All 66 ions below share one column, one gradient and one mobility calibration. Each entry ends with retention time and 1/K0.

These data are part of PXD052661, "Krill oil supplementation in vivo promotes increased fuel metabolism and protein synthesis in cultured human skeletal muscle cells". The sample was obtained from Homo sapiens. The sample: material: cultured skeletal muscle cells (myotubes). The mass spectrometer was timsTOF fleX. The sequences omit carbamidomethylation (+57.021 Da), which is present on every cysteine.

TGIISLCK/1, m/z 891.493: 21.1 min, 1/K0 1.258
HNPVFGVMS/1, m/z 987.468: 24.6 min, 1/K0 1.274
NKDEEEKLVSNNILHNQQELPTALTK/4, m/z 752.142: 28.0 min, 1/K0 0.897
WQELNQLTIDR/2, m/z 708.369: 30.0 min, 1/K0 0.901
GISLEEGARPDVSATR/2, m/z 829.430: 19.2 min, 1/K0 0.983
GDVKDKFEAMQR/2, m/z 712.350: 12.3 min, 1/K0 0.904
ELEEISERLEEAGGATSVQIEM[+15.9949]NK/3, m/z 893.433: 33.5 min, 1/K0 1.028
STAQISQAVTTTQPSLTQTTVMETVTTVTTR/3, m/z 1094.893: 44.9 min, 1/K0 1.023
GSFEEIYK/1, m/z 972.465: 19.1 min, 1/K0 1.271
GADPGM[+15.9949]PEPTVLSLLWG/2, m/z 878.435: 62.0 min, 1/K0 0.967
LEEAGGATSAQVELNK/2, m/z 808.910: 17.5 min, 1/K0 0.944
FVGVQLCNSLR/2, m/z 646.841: 29.0 min, 1/K0 0.870
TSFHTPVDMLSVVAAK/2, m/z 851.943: 38.6 min, 1/K0 0.998
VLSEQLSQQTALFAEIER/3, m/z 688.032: 42.6 min, 1/K0 0.871
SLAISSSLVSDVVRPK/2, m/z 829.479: 33.3 min, 1/K0 1.072
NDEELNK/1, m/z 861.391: 2.5 min, 1/K0 1.187
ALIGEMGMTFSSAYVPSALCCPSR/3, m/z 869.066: 49.5 min, 1/K0 0.977
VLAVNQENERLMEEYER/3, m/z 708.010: 25.3 min, 1/K0 0.869
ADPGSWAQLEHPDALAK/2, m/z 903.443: 28.1 min, 1/K0 1.055
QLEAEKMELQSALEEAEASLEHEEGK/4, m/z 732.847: 47.3 min, 1/K0 0.885
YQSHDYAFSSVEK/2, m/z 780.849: 14.7 min, 1/K0 0.935
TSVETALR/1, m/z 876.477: 12.4 min, 1/K0 1.248
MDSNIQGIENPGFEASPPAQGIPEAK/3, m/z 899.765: 33.9 min, 1/K0 0.886
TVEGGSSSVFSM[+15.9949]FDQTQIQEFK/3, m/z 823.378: 39.7 min, 1/K0 0.902
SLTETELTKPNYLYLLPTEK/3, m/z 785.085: 40.1 min, 1/K0 0.854
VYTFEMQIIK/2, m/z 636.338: 35.8 min, 1/K0 0.879
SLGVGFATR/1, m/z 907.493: 21.0 min, 1/K0 1.271
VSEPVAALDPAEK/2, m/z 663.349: 23.1 min, 1/K0 0.871
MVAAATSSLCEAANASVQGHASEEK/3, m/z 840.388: 22.7 min, 1/K0 0.970
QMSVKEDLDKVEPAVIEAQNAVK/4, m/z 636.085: 33.0 min, 1/K0 0.862
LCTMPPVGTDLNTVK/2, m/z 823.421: 29.5 min, 1/K0 0.968
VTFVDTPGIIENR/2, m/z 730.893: 31.8 min, 1/K0 0.931
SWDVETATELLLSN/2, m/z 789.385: 57.9 min, 1/K0 0.934
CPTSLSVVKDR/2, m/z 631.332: 12.7 min, 1/K0 0.875
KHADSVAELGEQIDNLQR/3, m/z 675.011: 24.5 min, 1/K0 0.861
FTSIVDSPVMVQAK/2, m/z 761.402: 31.8 min, 1/K0 0.938
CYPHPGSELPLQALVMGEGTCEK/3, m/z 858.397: 39.8 min, 1/K0 0.880
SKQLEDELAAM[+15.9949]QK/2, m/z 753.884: 13.2 min, 1/K0 0.919
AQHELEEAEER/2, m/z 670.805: 8.0 min, 1/K0 0.871
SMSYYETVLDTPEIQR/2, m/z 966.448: 35.3 min, 1/K0 1.033
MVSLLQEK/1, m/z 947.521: 21.9 min, 1/K0 1.275
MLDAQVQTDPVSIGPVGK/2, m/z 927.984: 32.2 min, 1/K0 1.033
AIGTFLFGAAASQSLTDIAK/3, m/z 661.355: 51.9 min, 1/K0 0.852
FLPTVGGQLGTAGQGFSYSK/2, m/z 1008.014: 35.2 min, 1/K0 1.078
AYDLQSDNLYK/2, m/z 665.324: 21.5 min, 1/K0 0.882
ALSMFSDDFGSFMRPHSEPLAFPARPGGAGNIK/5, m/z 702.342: 43.2 min, 1/K0 0.890
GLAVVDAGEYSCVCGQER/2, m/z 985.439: 26.7 min, 1/K0 1.027
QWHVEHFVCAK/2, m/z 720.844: 16.4 min, 1/K0 0.927
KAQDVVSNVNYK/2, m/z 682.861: 11.4 min, 1/K0 0.870
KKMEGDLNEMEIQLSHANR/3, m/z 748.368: 20.7 min, 1/K0 0.906
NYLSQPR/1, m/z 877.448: 10.5 min, 1/K0 1.235
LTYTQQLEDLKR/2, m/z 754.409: 21.8 min, 1/K0 0.965
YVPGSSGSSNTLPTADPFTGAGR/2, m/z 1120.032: 30.6 min, 1/K0 1.096
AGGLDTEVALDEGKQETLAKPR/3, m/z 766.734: 22.3 min, 1/K0 0.943
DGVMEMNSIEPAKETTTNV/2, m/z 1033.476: 30.5 min, 1/K0 1.071
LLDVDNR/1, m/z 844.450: 14.6 min, 1/K0 1.221
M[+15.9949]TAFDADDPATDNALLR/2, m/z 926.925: 31.1 min, 1/K0 1.019
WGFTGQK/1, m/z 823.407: 16.5 min, 1/K0 1.198
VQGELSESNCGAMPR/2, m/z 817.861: 15.3 min, 1/K0 0.918
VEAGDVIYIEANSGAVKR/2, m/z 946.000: 25.5 min, 1/K0 1.101
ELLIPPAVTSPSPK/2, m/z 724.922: 33.0 min, 1/K0 0.949
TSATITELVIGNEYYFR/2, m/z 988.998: 46.8 min, 1/K0 1.064
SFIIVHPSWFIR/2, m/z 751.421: 42.2 min, 1/K0 0.950
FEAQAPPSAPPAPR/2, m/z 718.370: 18.6 min, 1/K0 0.916
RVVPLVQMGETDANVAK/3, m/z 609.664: 24.8 min, 1/K0 0.866
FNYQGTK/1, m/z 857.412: 8.8 min, 1/K0 1.228